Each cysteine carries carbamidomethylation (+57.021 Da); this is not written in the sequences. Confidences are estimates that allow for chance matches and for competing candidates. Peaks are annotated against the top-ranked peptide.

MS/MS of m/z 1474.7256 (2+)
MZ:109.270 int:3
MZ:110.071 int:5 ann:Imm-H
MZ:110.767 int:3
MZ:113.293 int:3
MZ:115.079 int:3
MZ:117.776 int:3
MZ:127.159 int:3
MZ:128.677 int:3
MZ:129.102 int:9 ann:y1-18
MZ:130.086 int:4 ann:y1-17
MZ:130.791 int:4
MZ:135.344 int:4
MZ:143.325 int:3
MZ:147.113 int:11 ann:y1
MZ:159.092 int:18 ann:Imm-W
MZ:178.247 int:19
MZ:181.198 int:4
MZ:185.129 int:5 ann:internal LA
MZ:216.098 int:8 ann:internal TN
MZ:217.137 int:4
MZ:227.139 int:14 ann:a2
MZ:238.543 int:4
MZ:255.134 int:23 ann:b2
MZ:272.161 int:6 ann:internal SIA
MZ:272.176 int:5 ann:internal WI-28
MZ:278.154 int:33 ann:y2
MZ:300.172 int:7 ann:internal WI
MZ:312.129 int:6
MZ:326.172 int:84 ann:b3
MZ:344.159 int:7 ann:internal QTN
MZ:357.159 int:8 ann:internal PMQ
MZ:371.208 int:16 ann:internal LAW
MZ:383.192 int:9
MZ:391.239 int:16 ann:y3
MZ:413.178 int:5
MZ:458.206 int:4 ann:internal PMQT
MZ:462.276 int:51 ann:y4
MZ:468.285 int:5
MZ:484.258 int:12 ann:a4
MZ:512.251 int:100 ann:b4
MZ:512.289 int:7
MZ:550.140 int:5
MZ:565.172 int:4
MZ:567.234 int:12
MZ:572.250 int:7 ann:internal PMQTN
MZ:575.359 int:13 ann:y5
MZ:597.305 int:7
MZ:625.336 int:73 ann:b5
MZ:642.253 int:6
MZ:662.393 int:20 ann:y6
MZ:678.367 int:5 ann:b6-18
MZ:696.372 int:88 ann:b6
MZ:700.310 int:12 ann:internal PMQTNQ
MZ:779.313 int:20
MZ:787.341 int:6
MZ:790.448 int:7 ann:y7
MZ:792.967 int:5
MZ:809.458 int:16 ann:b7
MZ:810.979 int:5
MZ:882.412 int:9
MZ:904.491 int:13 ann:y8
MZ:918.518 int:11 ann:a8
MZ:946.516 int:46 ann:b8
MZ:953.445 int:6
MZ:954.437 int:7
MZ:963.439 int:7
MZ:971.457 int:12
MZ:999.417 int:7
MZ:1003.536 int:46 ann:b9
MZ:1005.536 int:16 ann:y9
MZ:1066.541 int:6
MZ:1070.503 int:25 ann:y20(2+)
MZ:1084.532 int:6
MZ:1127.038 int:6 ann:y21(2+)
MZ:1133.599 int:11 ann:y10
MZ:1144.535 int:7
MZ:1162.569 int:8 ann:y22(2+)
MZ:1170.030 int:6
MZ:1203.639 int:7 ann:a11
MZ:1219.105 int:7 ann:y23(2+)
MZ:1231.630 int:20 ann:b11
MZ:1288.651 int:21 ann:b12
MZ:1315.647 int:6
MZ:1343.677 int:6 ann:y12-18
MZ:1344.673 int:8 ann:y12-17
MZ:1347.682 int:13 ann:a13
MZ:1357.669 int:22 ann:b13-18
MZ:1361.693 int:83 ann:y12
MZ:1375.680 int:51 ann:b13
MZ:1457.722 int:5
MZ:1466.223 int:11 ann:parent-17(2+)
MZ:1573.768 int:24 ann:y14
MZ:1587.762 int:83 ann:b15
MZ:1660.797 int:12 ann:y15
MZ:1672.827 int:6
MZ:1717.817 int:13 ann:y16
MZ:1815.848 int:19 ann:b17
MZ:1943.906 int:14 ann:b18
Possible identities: {"(+26.02)-DLAWIALHGPMGSPDPMQTNQSIAIMK": "90%"}
Calculated monoisotopic mass: 2947.4394 Da
Precursor mass error: -0.9 ppm
Matched intensity: 83%
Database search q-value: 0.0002
Neutral mass: 2947.437 Da

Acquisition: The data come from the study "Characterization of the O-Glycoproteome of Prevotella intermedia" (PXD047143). Species of origin: Prevotella intermedia ATCC 25611 = DSM 20706. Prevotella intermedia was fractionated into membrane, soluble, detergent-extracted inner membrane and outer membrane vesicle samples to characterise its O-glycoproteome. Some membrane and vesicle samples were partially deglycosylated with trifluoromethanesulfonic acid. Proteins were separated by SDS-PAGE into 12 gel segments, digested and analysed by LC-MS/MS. Sample details: strain: ATCC 25611. Protein digestion was performed with trypsin. The instrument used was Orbitrap Fusion Lumos.